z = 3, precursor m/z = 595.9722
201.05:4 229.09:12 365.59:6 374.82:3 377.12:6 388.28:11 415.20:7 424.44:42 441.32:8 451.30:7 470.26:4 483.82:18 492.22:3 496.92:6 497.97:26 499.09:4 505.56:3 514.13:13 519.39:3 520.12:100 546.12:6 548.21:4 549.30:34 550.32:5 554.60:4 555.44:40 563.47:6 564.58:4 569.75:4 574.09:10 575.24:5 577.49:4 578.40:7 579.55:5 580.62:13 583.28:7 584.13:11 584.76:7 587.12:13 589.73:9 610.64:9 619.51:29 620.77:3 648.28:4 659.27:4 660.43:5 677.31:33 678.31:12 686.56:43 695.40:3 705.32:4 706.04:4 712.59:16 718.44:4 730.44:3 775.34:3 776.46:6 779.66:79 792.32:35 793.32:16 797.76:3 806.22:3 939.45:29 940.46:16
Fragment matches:
* 441.32 = y8++
* 555.44 = y10++ +EV
* 584.13 = y11++ +G
* 619.51 = y12++ +A
* 549.30 = b2+ +(tmtpro)-ED
* 706.04 = b11++
* 415.20 = y4-H2O+
* 677.31 = b4+ or b10++
* 550.32 = b2+ isotope
Possible peptides:
1. (tmtpro)-EDAGEVTFSLGNSR, tentative

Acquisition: In terms of species, the sample is from Homo sapiens. Recorded for this sample: strain: HEK293A; material: cells; extract: streptavidin pulldown of biotinylated proteins; multiplexed conditions: Galphaq(Q209L)-TurboID, Galphaq(wild type)-TurboID, TurboID-CaaX control. For digestion, trypsin was used. Note that the data were acquired on Orbitrap Fusion with CID fragmentation. Expect fragment mass errors of up to 0.5 m/z.